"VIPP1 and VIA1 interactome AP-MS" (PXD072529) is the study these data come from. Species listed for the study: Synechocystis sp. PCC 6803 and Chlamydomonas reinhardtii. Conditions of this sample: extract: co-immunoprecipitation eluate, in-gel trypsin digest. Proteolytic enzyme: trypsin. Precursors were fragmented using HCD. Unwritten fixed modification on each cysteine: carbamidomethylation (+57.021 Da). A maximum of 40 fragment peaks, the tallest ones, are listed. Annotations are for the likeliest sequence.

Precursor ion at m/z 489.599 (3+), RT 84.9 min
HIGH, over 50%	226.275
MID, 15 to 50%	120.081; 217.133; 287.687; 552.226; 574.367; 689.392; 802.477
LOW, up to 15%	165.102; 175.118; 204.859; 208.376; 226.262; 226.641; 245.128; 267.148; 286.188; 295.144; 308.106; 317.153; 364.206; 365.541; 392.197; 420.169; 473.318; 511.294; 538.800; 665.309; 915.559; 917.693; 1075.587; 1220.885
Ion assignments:
y(1) +R	175.118
y(4) +GLK	473.318
y(5) +T	574.367
y(5)^2	287.687
y(6) +D	689.392
y(7) +L	802.477
y(8) +L	915.559
y(9) +C	1075.587
b(2) +PF	245.128
b(3) +F	392.197
b(4) +C	552.226
b(5) +L	665.309
y(2)-NH3	286.188
a(2)	217.133
internal FF-CO	267.148
internal FF	295.144
internal FC	308.106
imm F	120.081
Peptide call: PFFCLLDTGLKR (confidence 99%)
Modifications: only the fixed ones; Chemical formula: C68H107N17O17S; Share of listed intensity explained: 60%; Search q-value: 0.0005; Protein match: Large ribosomal subunit protein uL18 C-terminal eukaryotes domain-containing protein (CHLRE_14g621450v5, A8HP55); Position in protein: 141-152; Neutral mass: 1465.775 Da; Residues whose order the peaks leave open: P1-F2, G9-K11